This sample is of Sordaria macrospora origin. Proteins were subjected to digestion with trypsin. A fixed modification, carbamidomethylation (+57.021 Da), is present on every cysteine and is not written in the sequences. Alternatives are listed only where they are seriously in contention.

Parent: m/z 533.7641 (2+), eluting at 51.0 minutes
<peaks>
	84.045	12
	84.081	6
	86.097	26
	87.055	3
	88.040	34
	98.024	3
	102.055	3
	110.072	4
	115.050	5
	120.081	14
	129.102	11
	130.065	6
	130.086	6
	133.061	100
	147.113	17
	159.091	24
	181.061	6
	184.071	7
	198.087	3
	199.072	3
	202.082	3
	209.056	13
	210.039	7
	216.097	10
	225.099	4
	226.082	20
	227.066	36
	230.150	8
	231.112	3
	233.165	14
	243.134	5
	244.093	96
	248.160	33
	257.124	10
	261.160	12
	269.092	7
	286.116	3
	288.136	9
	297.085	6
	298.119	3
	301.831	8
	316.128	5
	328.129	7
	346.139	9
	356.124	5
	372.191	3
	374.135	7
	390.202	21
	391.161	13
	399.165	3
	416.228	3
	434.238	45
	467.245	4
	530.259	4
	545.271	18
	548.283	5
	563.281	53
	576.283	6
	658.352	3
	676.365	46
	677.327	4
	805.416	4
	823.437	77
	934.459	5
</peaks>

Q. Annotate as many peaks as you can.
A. 147.113 y1, 248.160 y2, 434.238 y3, 563.281 y4, 676.365 y5, 823.437 y6, 244.093 b2, 391.161 b3, 129.102 y1-H2O, 130.086 y1-NH3, 230.150 y2-H2O, 416.228 y3-H2O, 545.271 y4-H2O, 658.352 y5-H2O, 805.416 y6-H2O, 934.459 y7-NH3, 467.245 y7-H2O++, 226.082 b2-H2O, 227.066 b2-NH3, 374.135 b3-NH3, 88.040 a1, 216.097 a2, 233.165 internal FI-CO, 243.134 internal IE, 261.160 internal FI, 288.136 internal WT, 298.119 internal EW-H2O, 316.128 internal EW, 372.191 internal FIE-H2O, 390.202 internal FIE, 530.259 internal IEWT, 576.283 internal FIEW, 84.045 E-H2O immonium, 84.081 K-NH3 immonium, 86.097 L/I immonium, 102.055 E immonium, 120.081 F immonium, 159.091 W immonium

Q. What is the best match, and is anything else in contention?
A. DQFIEWTK
ID confidence: very strong, 99%
Lower-ranked matches: none in contention

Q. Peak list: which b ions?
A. b2 and b3.